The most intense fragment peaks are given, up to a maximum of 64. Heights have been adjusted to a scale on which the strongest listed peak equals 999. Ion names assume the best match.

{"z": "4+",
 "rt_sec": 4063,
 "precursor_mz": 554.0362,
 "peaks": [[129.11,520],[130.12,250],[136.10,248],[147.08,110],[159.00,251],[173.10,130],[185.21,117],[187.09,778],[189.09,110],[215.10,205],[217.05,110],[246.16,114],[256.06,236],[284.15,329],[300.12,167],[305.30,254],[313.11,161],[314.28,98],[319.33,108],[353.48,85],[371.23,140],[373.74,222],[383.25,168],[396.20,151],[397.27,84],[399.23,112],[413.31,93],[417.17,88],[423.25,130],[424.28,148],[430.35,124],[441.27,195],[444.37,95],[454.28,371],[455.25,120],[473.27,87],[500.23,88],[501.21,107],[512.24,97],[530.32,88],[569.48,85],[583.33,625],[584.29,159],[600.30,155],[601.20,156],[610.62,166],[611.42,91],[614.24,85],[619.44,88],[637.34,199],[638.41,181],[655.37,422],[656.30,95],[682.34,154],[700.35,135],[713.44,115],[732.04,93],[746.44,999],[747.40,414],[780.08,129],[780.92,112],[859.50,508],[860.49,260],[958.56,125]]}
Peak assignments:
147.08  y1 +K
246.16  y2 +V
383.25  y3 +H
454.28  y4 +A
583.33  y5 +E
746.44  y6 +Y
373.74  y6^2
859.50  y7 +I
430.35  y7^2
958.56  y8 +V
530.32  y9^2 +T
780.08  y13^2
215.10  b2 +DV
655.37  b6
129.11  y1-H2O
423.25  b4-NH3
637.34  b6-H2O
619.44  b11-H2O^2
187.09  a2
136.10  imm Y
159.00  imm W
455.25  y4 13C
584.29  y5 13C
656.30  b6 13C
747.40  y6 13C
860.49  y7 13C
Proposed peptide: DVKPNTPWSETVIYEAHVK
Certainty: 99%
PTMs: none; Chemical formula: C101H153N25O31; Calculated monoisotopic mass: 2212.1164 Da; Error: -0.3 ppm; Matched intensity: 59%; Backbone bonds with an ion: 11 of 18; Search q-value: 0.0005; Measured neutral mass: 2212.116 Da; Stretches of unproven order: D1-V2, K3-T6, P7-E10

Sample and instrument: Organisms in this study: Rhizobium sp. Leaf68 and Sphingomonas sp. Leaf257. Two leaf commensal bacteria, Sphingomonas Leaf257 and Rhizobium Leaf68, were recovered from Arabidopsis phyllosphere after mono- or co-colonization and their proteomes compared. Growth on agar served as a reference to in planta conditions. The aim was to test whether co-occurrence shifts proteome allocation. Enzyme used for proteolysis: trypsin. Acquired on Orbitrap Fusion with HCD. Fragments were measured at unit resolution, so match them within 0.5 m/z.